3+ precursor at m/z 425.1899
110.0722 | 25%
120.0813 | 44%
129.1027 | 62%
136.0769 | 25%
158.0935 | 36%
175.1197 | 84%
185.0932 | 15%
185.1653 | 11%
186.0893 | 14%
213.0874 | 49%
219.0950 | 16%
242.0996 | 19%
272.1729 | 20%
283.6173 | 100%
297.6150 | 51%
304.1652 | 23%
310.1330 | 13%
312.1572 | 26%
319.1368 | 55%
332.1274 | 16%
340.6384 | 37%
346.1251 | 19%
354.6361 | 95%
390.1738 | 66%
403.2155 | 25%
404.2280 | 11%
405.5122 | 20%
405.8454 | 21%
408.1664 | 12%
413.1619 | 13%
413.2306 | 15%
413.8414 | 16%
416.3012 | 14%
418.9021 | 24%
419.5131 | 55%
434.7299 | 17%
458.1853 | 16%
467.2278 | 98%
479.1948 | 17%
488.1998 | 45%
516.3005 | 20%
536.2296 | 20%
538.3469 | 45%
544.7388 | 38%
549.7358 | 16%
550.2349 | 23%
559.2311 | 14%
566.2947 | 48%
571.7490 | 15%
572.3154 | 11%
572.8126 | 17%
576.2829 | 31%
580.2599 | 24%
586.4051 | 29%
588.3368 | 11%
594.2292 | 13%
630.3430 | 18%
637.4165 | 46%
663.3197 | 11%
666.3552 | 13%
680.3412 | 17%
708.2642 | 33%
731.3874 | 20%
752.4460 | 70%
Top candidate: NALGAENVYER with a calcium ion in place of two protons (+37.947 Da) (unlocalised)
Assignment confidence: 90%
Could also be: nothing close
Protein's organism: Acididesulfobacillus acetoxydans | Measured neutral mass: 1272.548 Da
Matched peaks:
136.0769  Y immonium
158.0935  a2
175.1197  y1
186.0893  b2
304.1652  y2
419.5131  parent-NH3+++
467.2278  y3
479.1948  y8-H2O++
488.1998  y8++
536.2296  y9-NH3++
544.7388  y9++
566.2947  y4
571.7490  y10-NH3++
580.2599  y10++
594.2292  b6
663.3197  y5-NH3
680.3412  y5
708.2642  b7

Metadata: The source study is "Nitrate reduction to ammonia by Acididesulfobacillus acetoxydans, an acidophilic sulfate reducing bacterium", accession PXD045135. The sample was sourced from Acididesulfobacillus acetoxydans. Recorded for this sample: strain: DSM 29876; material: cells; medium: anoxic basal medium with glycerol and yeast extract; time: mid-exponential phase; treatment: sulfate as electron acceptor (20 mM sulfate). Protease: trypsin. Recorded with HCD fragmentation (instrument: Orbitrap Exploris 480).